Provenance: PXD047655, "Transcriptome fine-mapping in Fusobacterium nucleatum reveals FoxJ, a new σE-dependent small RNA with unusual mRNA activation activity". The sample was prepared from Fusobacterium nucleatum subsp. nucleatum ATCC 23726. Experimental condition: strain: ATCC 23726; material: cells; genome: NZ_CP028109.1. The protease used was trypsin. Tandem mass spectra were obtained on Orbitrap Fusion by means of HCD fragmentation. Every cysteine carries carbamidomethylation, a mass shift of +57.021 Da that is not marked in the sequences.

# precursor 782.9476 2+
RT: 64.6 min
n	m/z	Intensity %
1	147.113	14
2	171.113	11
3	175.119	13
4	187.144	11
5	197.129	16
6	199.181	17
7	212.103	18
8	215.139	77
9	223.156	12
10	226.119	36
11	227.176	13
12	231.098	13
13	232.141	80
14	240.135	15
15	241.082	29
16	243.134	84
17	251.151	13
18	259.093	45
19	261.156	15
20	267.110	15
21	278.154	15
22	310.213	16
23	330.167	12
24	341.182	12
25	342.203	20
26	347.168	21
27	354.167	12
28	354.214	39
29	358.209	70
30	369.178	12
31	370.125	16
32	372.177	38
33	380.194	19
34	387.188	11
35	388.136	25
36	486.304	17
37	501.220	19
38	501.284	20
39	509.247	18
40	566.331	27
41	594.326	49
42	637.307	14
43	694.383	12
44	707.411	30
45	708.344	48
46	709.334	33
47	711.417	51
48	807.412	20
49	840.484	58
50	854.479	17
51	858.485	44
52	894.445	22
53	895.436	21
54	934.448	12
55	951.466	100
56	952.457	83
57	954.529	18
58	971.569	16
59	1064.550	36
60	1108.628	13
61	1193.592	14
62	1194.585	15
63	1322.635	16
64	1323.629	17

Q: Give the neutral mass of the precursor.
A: The m/z less the proton mass (1.00728), all multiplied by 2, is 1563.881 Da.

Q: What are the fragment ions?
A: y1 = 147.113; y2 = 261.156; y3 = 358.209; y4 = 486.304; y6 = 711.417; y7 = 858.485; y8 = 971.569; y9 = 1108.628; b2 = 215.139; b5 = 594.326; b6 = 707.411; b7 = 854.479; y3-NH3 = 341.182; y6-NH3 = 694.383; b2-H2O = 197.129; b3-H2O = 310.213; a2 = 187.144; a5 = 566.331; PQK internal = 354.214; IEH internal = 380.194; FPQK internal = 501.284

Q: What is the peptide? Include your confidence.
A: ITIEHIFPQKPNK
How sure: 99%
Likely co-fragmented peptide: IEEELGSVAQYNGR, charge 2, m/z 782.89; its peaks: y1 = 175.119; y2 = 232.141; b2 = 243.134; b3 = 372.177; b4 = 501.220; y4 = 509.247; y5 = 637.307; y6 = 708.344; y7 = 807.412; y8 = 894.445; y9 = 951.466; y10 = 1064.550; y11 = 1193.592; y12 = 1322.635